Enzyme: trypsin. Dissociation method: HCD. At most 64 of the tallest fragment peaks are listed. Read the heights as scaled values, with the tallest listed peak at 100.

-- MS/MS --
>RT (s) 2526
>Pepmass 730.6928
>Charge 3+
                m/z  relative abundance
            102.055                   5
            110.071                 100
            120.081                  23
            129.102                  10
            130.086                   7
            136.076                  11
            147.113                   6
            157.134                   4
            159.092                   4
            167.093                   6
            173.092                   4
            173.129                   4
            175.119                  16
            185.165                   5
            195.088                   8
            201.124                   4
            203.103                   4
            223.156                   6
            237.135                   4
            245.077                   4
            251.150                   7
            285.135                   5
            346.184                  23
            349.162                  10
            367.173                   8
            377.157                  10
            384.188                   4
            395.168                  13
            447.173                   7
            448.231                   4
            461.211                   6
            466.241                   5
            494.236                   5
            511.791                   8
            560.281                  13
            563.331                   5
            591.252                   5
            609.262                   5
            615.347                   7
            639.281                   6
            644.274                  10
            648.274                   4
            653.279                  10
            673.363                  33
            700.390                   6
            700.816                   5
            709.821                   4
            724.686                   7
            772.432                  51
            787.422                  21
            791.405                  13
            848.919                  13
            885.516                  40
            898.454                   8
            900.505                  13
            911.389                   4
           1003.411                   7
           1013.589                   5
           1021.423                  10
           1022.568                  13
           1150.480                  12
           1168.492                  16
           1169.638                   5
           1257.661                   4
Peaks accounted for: 102.055: a(1)+ | 110.071: imm. H | 120.081: imm. F | 167.093: internal-GH-CO | 173.092: a(2)+ | 175.119: y(1)+ | 195.088: internal-GH | 223.156: internal-HL-CO | 237.135: internal-HV | 251.150: internal-HL | 285.135: internal-FH | 346.184: y(3)+ | 367.173: a(4)+ | 377.157: b(4)-H2O+ | 395.168: b(4)+ | 461.211: y(4)+ | 466.241: a(5)+ | 494.236: b(5)+ | 511.791: y(9)++ | 560.281: y(5)+ | 591.252: b(6)-H2O+ | 609.262: b(6)+ | 644.274: b(12)-H2O++ | 648.274: b(7)-H2O+ | 653.279: b(12)++ | 673.363: y(6)+ | 700.816: b(13)-H2O++ | 709.821: b(13)++ | 724.686: parent-H2O+++ | 772.432: y(7)+ | 791.405: y(14)++ | 848.919: y(15)++ | 885.516: y(8)+ | 898.454: y(16)++ | 1003.411: b(10)-H2O+ | 1021.423: b(10)+ | 1022.568: y(9)+ | 1150.480: b(11)-H2O+ | 1168.492: b(11)+ | 1169.638: y(10)+
Candidate sequences: {"EAGHVDGPEEFHLVIVDNGR": 0.99}
Formula: C95H144N28O32 | Theoretical neutral mass: 2189.0501 Da | Precursor error: +2.9 ppm | Bonds covered: 12 of 19 | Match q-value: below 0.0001 | Observed mass: 2189.057 Da | Residues the ladder does not order: E1-H4, G7-E10, N18-G19